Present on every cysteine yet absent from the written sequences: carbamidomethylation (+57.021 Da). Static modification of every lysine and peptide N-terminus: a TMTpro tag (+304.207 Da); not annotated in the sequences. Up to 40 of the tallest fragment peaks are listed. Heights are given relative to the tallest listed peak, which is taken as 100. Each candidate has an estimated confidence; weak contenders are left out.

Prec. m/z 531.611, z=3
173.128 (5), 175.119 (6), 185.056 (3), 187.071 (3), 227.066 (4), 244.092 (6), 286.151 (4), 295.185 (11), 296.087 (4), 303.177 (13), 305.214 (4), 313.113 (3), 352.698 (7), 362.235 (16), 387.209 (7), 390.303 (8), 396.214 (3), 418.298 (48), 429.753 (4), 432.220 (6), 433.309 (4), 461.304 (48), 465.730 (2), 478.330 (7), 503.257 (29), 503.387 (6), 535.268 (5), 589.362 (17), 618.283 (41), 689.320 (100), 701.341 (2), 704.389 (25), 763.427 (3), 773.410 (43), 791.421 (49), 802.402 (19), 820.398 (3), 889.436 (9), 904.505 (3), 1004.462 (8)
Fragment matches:
y1: 175.119
y2: 303.177
y3: 432.220
y4: 503.257
y5: 618.283
y6: 689.320
y7: 802.402
y8: 889.436
y9: 1004.462
b1: 362.235
b2: 461.304
b3: 589.362
b4: 704.389
b5: 791.421
b6: 904.505
y2-NH3: 286.151
b5-H2O: 773.410
a2: 433.309
a5: 763.427
int(AD): 187.071
int(QD): 244.092
cleaved tag: 305.214
Shortlist:
- GVQDSIADAEQR | 99%
Modified residues: only the fixed ones; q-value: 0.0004; Protein: Keratin, type II cytoskeletal 2 epidermal (Krt2, Q3TTY5); Position in protein: 440-451; Neutral mass: 1591.811 Da; Order not shown by the fragments: none

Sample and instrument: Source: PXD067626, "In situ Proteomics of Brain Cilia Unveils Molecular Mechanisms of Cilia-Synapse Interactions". Sample organism: Mus musculus. The sample: extract: streptavidin-enriched biotinylated proteins; fraction: fraction 1. Proteolytic enzyme: trypsin. Spectra were acquired by HCD fragmentation.